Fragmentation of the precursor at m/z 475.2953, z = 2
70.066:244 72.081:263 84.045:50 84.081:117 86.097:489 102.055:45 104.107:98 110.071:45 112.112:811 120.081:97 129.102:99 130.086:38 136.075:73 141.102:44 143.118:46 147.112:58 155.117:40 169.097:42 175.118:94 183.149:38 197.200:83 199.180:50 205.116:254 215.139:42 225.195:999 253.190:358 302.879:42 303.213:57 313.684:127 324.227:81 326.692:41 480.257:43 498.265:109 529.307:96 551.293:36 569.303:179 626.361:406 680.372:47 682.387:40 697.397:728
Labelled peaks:
86.10: immonium L/I
626.36: y5
70.07: immonium P
313.68: y5 2+
84.08: immonium K-NH3
129.10: y1-H2O
529.31: y4
324.23: b3
147.11: y1
303.21: y2
84.05: immonium E-H2O
199.18: a2
102.06: immonium E
480.26: internal-PEPR
130.09: y1-NH3
Putative peptide: ILPPEPRK (confidence 95%)
Modified residues: none
Theoretical neutral mass: 948.5757 Da
Error: +0.4 ppm
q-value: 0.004
From protein: Capping protein inhibiting regulator of actin like (Cracdl, E9Q3M9)
Protein's organism: Mus musculus
Observed mass: 948.576 Da

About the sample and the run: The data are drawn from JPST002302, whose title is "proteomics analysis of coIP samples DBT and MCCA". The sample is from Mus musculus. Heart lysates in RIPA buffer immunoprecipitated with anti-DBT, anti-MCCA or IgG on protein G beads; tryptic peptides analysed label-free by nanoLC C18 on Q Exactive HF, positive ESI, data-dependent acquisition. Cleaved with trypsin. Fragmentation | HCD.